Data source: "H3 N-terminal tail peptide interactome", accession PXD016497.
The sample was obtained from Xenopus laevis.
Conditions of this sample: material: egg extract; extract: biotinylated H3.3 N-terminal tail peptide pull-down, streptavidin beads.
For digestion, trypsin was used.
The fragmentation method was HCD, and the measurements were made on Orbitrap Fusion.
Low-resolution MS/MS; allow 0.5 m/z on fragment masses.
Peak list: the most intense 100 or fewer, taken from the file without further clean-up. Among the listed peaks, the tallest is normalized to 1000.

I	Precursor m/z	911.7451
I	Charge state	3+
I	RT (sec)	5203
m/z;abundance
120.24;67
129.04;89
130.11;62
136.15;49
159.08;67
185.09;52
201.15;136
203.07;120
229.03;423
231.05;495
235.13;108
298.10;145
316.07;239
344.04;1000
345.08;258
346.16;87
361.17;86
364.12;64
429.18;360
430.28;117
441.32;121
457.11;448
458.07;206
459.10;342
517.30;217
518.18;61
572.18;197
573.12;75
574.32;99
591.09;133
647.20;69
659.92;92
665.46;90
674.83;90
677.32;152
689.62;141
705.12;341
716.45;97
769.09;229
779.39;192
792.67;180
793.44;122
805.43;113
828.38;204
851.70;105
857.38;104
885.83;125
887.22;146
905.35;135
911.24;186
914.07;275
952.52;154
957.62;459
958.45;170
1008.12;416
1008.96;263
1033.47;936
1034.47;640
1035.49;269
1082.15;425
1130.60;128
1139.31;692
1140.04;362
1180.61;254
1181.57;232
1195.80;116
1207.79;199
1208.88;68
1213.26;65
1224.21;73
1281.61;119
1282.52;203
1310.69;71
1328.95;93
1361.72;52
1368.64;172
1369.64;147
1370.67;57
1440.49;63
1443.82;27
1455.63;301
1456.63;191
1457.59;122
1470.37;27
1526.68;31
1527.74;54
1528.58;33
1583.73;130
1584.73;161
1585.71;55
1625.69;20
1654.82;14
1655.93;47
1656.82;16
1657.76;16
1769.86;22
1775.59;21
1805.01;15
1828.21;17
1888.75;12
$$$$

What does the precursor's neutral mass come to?
Computed: 2732.213 Da. Method: (m/z − 1.00728) × 3.

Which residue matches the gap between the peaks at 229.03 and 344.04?
Peak-to-peak difference 115.01; matches aspartate (D), residue mass 115.03.

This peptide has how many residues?
Number of residues: 26.

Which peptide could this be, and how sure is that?
(+42.01)-ADDIDFTSGDAGASSTFPMQCSALRK
Certainty: 99%

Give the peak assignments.
129.04	y1-H2O
229.03	b2
316.07	a3
344.04	b3
429.18	a4
457.11	b4
517.30	y9^2
572.18	b5
573.12	b5 13C
574.32	y5
677.32	y6
792.67	y15^2
805.43	y7
828.38	y16^2
885.83	y17^2
914.07	y18^2
957.62	y19^2
1008.12	y20^2
1033.47	y9
1034.47	y9 13C
1139.31	y22^2
1180.61	y10
1181.57	y10 13C
1195.80	y23^2
1281.61	y11
1310.69	y25^2
1368.64	y12
1369.64	y12 13C
1455.63	y13
1456.63	y13 13C
1526.68	y14
1583.73	y15
1654.82	y16
1769.86	y17

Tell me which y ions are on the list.
y5, y6, y7, y9, y10, y11, y12, y13, y14, y15, y16, y17, y18, y19, y20, y22, y23 and y25.